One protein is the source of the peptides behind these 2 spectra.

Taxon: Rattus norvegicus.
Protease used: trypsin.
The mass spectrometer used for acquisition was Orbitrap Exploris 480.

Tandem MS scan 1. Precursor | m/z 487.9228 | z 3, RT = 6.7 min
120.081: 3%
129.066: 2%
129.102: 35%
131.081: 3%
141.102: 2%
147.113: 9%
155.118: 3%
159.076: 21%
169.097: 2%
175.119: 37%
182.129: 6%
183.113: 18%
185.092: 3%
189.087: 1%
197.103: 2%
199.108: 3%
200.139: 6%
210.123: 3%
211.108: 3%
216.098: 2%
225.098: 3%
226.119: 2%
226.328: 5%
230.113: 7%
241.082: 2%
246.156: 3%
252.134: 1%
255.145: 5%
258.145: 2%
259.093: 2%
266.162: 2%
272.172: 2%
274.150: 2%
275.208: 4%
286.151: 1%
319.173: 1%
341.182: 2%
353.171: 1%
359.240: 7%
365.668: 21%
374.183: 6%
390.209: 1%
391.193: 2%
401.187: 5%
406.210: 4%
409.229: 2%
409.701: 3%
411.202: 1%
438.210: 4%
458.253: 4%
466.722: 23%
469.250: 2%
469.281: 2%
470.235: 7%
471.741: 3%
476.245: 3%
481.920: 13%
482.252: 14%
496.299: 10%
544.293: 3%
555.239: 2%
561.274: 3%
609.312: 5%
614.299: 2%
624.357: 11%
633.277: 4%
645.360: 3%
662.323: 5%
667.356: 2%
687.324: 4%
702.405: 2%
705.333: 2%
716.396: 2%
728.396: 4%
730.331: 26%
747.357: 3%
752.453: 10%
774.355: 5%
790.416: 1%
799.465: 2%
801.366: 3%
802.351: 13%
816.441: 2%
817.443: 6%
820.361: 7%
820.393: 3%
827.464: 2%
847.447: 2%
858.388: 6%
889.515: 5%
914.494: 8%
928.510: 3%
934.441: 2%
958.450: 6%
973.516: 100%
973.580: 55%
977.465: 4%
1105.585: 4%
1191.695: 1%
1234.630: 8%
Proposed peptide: QVEESHKQHLAR
Confidence in the match: 99%
Peaks accounted for: y1 at 175.119, a2 at 200.139, b2-H2O at 210.123, b2-NH3 at 211.108, y2 at 246.156, y3 at 359.240, precursor-H2O+++ at 481.920, precursor-NH3+++ at 482.252, y4 at 496.299, y9-H2O++ at 544.293, b5-H2O at 555.239, y5 at 624.357, y11++ at 667.356, y6 at 752.453, b7-H2O at 820.393, y7 at 889.515, y9 at 1105.585, y10 at 1234.630

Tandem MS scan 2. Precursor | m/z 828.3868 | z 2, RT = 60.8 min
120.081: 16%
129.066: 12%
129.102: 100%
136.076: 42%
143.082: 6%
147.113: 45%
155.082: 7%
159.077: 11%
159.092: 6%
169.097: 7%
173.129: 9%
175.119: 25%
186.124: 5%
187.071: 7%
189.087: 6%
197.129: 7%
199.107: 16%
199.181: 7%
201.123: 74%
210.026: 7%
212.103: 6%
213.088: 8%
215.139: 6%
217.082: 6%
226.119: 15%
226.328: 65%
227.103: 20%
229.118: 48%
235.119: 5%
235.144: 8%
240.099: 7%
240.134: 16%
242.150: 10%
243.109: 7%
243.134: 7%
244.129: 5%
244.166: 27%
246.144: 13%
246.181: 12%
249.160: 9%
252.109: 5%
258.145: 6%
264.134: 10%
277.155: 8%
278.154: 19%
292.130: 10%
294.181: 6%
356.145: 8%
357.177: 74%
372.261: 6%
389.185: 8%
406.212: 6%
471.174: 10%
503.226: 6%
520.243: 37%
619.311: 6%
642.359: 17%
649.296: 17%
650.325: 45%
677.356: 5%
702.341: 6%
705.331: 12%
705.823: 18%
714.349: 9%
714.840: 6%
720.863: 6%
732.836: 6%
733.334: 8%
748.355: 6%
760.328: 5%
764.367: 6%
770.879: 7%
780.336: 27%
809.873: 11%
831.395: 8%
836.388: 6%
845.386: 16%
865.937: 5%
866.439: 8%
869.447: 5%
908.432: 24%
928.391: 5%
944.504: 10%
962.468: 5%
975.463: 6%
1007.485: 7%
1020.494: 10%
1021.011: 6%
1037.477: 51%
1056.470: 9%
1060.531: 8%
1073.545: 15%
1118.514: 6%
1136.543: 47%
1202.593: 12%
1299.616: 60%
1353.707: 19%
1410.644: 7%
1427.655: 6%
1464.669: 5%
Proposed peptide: DLQYVEKMENQMK
Confidence in the match: 90%
Peaks accounted for: y1-H2O at 129.102, immonium Y at 136.076, y1 at 147.113, a2 at 201.123, b2 at 229.118, int(EK-H2O) at 240.134, int(LQ) at 242.150, int(NQ) at 243.109, int(EK) at 258.145, int(QY-CO) at 264.134, y2 at 278.154, int(QY) at 292.130, b3 at 357.177, y3-NH3 at 389.185, y3 at 406.212, y4-NH3 at 503.226, b4 at 520.243, b5 at 619.311, y5 at 649.296, y11-H2O++ at 705.331, y11-NH3++ at 705.823, y11++ at 714.349, b6 at 748.355, y12++ at 770.879, y6 at 780.336, y7 at 908.432, b8 at 1007.485, y8 at 1037.477, b9-H2O at 1118.514, b9 at 1136.543, y10 at 1299.616, y11-NH3 at 1410.644, y11 at 1427.655

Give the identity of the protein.
Noelin (Olfm1, Q62609).

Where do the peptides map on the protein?
DLQYVEKMENQMK (118-130), QVEESHKQHLAR (138-149).

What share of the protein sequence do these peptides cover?
25/485 residues (5%).